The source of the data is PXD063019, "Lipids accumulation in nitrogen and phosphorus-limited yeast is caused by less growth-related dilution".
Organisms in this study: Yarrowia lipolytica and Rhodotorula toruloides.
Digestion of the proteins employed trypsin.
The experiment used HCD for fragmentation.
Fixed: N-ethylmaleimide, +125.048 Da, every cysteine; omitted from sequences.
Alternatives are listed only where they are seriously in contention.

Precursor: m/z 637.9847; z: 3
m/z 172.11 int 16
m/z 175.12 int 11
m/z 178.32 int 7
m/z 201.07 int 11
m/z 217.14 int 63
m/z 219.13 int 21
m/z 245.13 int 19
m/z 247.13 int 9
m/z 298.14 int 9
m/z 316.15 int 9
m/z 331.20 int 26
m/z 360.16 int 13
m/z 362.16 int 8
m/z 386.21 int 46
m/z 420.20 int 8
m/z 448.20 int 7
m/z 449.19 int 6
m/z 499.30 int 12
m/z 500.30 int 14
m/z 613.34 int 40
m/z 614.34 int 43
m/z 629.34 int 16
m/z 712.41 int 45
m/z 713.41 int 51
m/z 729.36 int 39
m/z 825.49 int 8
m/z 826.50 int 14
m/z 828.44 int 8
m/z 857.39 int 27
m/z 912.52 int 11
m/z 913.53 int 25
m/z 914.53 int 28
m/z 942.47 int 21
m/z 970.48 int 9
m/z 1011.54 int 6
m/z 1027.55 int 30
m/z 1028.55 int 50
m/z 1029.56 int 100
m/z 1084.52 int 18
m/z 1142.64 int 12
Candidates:
  RGSLGGTCLNVGCIPSK (90%)
Mods: only the fixed ones
Theoretical neutral mass: 1910.9343 Da
Error: -1.0 ppm
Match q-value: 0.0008
Observed mass: 1910.932 Da
Residues the ladder does not order: R1-T7, G12-I14, P15-K17
Interpreted peaks: 331.20 (y3), 420.20 (b8-H2O 2+), 629.34 (b7), 729.36 (y6), 857.39 (b8), 942.47 (y8), 970.48 (b9), 1084.52 (b10)